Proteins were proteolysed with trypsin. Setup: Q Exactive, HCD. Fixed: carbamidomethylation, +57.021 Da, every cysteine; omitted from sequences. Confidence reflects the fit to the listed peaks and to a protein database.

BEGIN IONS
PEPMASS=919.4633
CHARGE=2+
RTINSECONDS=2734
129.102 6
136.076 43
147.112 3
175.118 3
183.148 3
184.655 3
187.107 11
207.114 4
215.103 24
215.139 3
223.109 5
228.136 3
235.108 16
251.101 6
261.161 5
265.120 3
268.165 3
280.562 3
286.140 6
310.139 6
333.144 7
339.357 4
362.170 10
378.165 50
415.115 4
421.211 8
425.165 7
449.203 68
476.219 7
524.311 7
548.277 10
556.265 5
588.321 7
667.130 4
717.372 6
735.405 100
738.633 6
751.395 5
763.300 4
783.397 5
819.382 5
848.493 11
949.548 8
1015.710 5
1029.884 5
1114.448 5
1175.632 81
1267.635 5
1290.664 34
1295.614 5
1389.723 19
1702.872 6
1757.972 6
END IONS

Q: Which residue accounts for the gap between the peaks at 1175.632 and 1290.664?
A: With a residue mass of 115.027, aspartate (D) matches the gap of 115.032.

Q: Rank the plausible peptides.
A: DVYAVDPETIPNTYLK
ID confidence: 99%

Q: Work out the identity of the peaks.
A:
y1 147.112
y4 524.311
y6 735.405
y7 848.493
y8 949.548
y10 1175.632
y10++ 588.321
y11 1290.664
y12 1389.723
b2 215.103
b3 378.165
b4 449.203
b5 548.277
y1-H2O 129.102
a2 187.107
a4 421.211
int YA-CO 207.114
int TI 215.139
int YA 235.108
int TY 265.120
int AVD 286.140
imm Y 136.076

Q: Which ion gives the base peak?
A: m/z 735.405 is assigned as y6, that is, the last 6 residues (PNTYLK), charge 1+.

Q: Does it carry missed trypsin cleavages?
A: No, none.

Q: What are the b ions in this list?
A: b2, b3, b4 and b5.